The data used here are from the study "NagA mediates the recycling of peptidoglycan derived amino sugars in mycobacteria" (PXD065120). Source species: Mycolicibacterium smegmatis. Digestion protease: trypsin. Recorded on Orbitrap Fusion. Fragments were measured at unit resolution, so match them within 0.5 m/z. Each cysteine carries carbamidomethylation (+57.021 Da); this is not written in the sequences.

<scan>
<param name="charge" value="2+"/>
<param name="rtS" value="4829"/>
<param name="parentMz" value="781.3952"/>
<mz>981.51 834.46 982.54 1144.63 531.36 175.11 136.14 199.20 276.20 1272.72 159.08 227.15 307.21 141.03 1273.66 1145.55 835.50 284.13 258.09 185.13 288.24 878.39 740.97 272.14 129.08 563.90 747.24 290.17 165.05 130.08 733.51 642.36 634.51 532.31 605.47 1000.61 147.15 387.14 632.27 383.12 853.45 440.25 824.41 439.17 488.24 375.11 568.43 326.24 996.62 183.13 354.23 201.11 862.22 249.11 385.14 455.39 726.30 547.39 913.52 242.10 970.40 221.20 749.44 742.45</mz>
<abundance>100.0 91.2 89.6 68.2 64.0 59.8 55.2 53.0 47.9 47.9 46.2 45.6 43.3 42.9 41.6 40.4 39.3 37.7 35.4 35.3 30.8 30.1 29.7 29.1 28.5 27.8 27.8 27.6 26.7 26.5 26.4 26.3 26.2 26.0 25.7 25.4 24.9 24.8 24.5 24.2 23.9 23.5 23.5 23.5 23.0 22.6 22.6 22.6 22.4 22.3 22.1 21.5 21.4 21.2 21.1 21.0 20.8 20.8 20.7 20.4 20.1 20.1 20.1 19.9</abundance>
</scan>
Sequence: AAM(+15.99)QYFTQAFVLR (very strong, 99%)
Modifications: oxidation on M3
Molecular formula: C72H108N18O19S
Precursor error: -0.0 ppm
Explained intensity: 33%
Backbone bonds with an ion: 9 of 12
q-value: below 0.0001
Protein match: Catalase (MSMEI_6052, I7FUD1)
Position in protein: 38-50
Measured neutral mass: 1560.776 Da
Peak identities:
136.14 → Y immonium
175.11 → y1
272.14 → b3-H2O
288.24 → y2
290.17 → b3
387.14 → y3
605.47 → y5
733.51 → y6
834.46 → y7
835.50 → y7 M+1
981.51 → y8
1144.63 → y9
1145.55 → y9 M+1
1272.72 → y10
1273.66 → y10 M+1